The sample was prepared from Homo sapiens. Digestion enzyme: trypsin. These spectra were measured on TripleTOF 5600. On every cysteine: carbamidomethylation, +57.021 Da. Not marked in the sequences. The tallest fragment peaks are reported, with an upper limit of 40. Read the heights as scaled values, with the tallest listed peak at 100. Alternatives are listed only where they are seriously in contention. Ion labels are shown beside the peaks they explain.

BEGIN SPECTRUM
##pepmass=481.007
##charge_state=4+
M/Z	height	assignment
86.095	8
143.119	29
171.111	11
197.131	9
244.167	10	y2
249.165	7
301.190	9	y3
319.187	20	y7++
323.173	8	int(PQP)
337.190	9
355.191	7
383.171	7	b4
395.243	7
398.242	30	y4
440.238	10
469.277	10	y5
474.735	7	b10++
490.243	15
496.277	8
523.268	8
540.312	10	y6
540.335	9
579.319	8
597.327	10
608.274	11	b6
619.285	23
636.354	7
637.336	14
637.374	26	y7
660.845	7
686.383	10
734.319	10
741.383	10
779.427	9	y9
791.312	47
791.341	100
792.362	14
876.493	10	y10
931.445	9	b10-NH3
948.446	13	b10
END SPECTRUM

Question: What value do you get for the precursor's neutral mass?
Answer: M = (m/z − 1.00728) × 4 = 1919.999 Da.

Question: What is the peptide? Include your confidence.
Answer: {"GSTHPQPGVSPPAAPAAPGPK": 0.99}

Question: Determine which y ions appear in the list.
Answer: y2, y3, y4, y5, y6, y7, y9 and y10.

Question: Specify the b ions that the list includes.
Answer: b4, b6 and b10.